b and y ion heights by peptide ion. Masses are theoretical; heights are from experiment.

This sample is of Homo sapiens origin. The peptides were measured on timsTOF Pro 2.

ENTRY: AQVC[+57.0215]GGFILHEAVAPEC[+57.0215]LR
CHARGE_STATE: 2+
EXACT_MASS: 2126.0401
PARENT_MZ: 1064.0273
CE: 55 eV
  peak_mz rel. int.       ion
-----------------------------
 1294.657     63.62      y11+
 1283.620     95.02      b12+
 1212.583     67.77      b11+
 1181.573     57.03      y10+
 1044.514     67.77       y9+
  915.472     32.23       y8+
  844.435     95.85       y7+
  833.397     67.77       b8+
  745.366     49.58       y6+
  720.313     61.13       b7+
  674.329     90.92       y5+
  459.202    100.00       b4+
  448.234     55.37       y3+

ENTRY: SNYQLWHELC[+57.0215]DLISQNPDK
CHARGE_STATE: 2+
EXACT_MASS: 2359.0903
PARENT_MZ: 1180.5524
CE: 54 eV
  peak_mz rel. int.       ion
-----------------------------
 1446.611     31.23      b11+
 1431.678     30.64      y12+
 1302.636     15.03      y11+
 1189.552     51.46      y10+
 1171.553     43.36       b9+
 1058.469     50.88       b8+
  929.426     43.92       b7+
  914.494     67.04       y8+
  801.410     64.16       y7+
  792.367     53.76       b6+
  688.326     90.19       y6+
  606.288     72.27       b5+
  601.294     47.39       y5+
  493.204     57.81       b4+
  473.235     34.11       y4+
  365.146     67.04       b3+
  359.193    100.00       y3+

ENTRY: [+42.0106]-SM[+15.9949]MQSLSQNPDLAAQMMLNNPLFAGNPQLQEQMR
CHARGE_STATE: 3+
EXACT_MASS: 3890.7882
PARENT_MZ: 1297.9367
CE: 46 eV
  peak_mz rel. int.       ion
-----------------------------
 1418.685     18.69      y12+
 1414.188     62.60     y25++
 1271.616     22.42      y11+
 1251.606     38.31     y22++
 1216.088     49.07     y21++
 1200.579     40.19      y10+
 1143.557      9.34       y9+
 1116.540     23.36     y19++
 1029.515     42.53       y8+
  871.936    100.00     y15++
  814.914     60.30     y14++
  804.403     36.91       y6+
  709.846     57.47     y12++
  691.319     46.73       y5+
  572.282     56.54      y9++
  563.261     85.06       y4+
  515.261     46.26      y8++

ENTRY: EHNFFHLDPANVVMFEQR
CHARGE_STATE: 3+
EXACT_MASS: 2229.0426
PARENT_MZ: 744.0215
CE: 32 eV
  peak_mz rel. int.       ion
-----------------------------
 1305.626     56.05      y11+
 1190.599     45.80      y10+
 1040.458     35.06       b8+
 1022.509     41.11       y8+
  982.478     60.74     y16++
  925.432     32.71       b7+
  908.466     43.46       y7+
  851.922     20.56     y14++
  809.397     63.57       y6+
  760.868     45.34     b13++
  711.333     73.83     b12++
  710.329     85.06       y5+
  675.289     44.85       b5+
  661.799    100.00     b11++
  595.803     81.79     y10++
  520.733     43.92      b8++
  432.220     37.84       y3+
  405.202     40.19      y6++
  381.152     45.34       b3+

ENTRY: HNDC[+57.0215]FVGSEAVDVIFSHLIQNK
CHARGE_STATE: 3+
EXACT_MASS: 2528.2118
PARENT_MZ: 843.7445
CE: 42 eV
  peak_mz rel. int.       ion
-----------------------------
 1430.600     20.61      b13+
 1412.790     44.26      y12+
 1331.532     22.90      b12+
 1313.721      3.44      y11+
 1216.505     32.06      b11+
 1198.694     32.45      y10+
 1196.584     23.28     y21++
 1192.060     38.94     b21++
 1135.039     23.67     b20++
 1117.437     39.70      b10+
 1099.626     28.25       y9+
 1046.400     21.37       b9+
 1014.468     10.69     b18++
  986.542     78.22       y8+
  957.926     28.25     b17++
  917.357     14.88       b8+
  878.965     77.10     y16++
  850.454      3.44     y15++
  839.473     60.30       y7+
  830.325     57.62       b7+
  773.304     56.49       b6+
  772.346     48.85     b14++
  752.441     66.02       y6+
  715.804     55.71     b13++
  706.898     73.29     y12++
  674.235     48.46       b5+
  666.270      4.96     b12++
  615.382     34.74       y5+
  608.756     70.61     b11++
  599.851     64.50     y10++
  559.222    100.00     b10++
  527.167     48.46       b4+
  523.703     38.16      b9++
  502.298     40.84       y4+
  493.775     11.45      y8++
  459.182     54.98      b8++
  420.240     51.90      y7++
  415.666     39.70      b7++
  389.214     48.85       y3+
  376.724     49.24      y6++
  367.136     41.60       b3+